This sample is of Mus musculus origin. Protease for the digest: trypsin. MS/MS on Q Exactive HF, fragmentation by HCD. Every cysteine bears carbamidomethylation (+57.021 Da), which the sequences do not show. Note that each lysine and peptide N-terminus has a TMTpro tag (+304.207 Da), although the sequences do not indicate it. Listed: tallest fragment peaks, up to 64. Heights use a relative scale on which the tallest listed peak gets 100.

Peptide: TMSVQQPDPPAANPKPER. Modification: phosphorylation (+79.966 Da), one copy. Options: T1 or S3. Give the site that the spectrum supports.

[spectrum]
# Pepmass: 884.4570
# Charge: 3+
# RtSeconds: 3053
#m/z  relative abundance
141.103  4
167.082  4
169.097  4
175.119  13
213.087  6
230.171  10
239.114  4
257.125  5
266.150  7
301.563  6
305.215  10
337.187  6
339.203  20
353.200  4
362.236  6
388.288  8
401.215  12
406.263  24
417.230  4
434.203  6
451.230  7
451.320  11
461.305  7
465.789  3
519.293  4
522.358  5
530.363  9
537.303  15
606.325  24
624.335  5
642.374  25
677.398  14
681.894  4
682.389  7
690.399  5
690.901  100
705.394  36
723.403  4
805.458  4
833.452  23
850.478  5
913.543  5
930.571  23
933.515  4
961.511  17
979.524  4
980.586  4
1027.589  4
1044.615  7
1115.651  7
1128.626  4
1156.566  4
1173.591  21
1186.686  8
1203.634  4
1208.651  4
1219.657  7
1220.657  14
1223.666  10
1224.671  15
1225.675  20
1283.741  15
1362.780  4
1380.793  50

The modification is located at S3, i.e. TMS[+79.9663]VQQPDPPAANPKPER. A modification at S3 accounts for b1 at 406.263 and b2 at 537.303, whereas one at T1 does not.

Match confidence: very high
Fragment matches:
141.103	internal PA-CO
169.097	internal PA
175.119	y1
213.087	internal PD
257.125	internal QQ
266.150	internal PPA
305.215	tag ion
337.187	internal PPAA
401.215	y3
406.263	b1
451.230	internal PPAAN
465.789	y5++
519.293	b2-H2O
530.363	internal PK
537.303	b2
606.325	b3-H3PO4
642.374	y9++
681.894	y10-H2O++
682.389	y10-NH3++
690.901	y10++
705.394	b4-H3PO4
833.452	b5-H3PO4
913.543	y5-NH3
930.571	y5
961.511	b6-H3PO4
1027.589	y6-NH3
1044.615	y6
1115.651	y7
1173.591	b8-H3PO4
1186.686	y8
1283.741	y9
1362.780	y10-H2O
1380.793	y10